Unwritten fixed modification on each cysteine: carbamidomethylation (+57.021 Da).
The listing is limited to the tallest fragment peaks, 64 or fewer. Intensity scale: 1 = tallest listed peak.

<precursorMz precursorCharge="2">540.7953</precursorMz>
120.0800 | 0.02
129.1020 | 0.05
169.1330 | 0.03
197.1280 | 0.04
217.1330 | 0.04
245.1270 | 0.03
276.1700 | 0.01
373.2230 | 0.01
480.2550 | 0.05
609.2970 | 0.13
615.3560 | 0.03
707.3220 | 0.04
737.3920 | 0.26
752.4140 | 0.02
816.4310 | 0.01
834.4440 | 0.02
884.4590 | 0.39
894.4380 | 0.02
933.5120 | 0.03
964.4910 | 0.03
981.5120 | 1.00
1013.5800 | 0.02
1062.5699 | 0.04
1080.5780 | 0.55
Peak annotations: {"y4": 480.2550, "y5 +E": 609.2970, "y6 +K": 737.3920, "y7 +F": 884.4590, "y8 +P": 981.5120, "b2 +VP": 197.1280, "y8-NH3": 964.4910, "a2": 169.1330, "precursor": 1080.5780, "internal-PF-CO": 217.1330, "internal-PF": 245.1270, "internal-FK": 276.1700, "internal-PFK": 373.2230, "F immonium": 120.0800}
What it could be:
1. VPFKESRAF, probability 0.99
Mods: none
Intensity explained: 91%
Bonds covered: 5 of 8
Protein: Maestro heat-like repeat-containing protein family member 1 (MROH1, Q8NDA8)
Protein positions: 1174-1182
Residues the ladder does not order: S6-F9

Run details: Recorded for this sample: organism: Homo sapiens infected with Mycobacterium bovis BCG; strain: THP-1; material: macrophage-like cells (PMA-differentiated); treatment: infection with BCG-GFP; extract: HLA class I-bound peptides (W6/32 immunoprecipitation); fraction: pooled odd HPLC fractions. No enzymatic digestion preceded the measurement of these peptides. The data come from Orbitrap Fusion Lumos.